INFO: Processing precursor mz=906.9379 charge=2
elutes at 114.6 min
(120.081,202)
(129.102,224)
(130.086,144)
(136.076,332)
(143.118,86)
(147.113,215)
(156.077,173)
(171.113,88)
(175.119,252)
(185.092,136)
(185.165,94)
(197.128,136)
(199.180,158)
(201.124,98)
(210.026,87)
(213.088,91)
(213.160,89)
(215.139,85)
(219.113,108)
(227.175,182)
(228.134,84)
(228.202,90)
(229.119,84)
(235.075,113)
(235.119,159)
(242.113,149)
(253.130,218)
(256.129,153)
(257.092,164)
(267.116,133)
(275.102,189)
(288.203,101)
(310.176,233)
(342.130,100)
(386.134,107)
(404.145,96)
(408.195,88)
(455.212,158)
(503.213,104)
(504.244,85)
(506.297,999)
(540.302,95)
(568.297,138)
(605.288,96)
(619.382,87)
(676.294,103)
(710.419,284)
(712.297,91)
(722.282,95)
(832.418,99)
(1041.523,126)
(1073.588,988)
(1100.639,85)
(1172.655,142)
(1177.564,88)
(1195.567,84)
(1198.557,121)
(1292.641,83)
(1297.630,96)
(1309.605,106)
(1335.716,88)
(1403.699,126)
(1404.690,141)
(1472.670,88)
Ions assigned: 147.113 (y1 +K) | 310.176 (y2 +Y) | 506.297 (y4 +PV) | 619.382 (y5 +L) | 1073.588 (y9) | 1172.655 (y10 +V) | 1335.716 (y11 +Y) | 129.102 (y1-18) | 130.086 (y1-17) | 676.294 (b7-64) | 722.282 (b7-18) | 342.130 (internal PED) | 455.212 (internal PEDL) | 568.297 (internal PEDLL) | 136.076 (immonium Y)
Peptide call: GEGSM(+15.99)YVPEDLLPVYK, 90%
Theoretical neutral mass: 1811.8652 Da
Explained intensity: 40%
Cleavages seen: 7 of 15
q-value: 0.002
Protein: Pyridoxal kinase (PDXK, O00764)
Protein positions: 122-137
Taxon: Homo sapiens
Peptide ends: one end was not made by the enzyme

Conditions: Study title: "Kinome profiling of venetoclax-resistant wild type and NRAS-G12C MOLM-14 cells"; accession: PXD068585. This sample is of Homo sapiens origin. The study asks how acute myeloid leukemia cells become resistant to venetoclax and gilteritinib, with RAS pathway stimulation as the suspected cause. Kinome profiling by multiplexed kinase inhibitor bead enrichment compared MOLM-14 cells with wild type or G12C-mutant NRAS, either treatment-naive or venetoclax resistant. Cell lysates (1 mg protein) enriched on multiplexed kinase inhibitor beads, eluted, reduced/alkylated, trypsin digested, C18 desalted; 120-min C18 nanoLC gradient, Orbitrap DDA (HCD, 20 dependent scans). Conditions of this sample: strain: MOLM-14; material: cells; genotype: NRAS G12C; extract: multiplexed kinase inhibitor bead enrichment. The protease used was trypsin. Tandem mass spectra were obtained on Q Exactive HF by means of HCD fragmentation.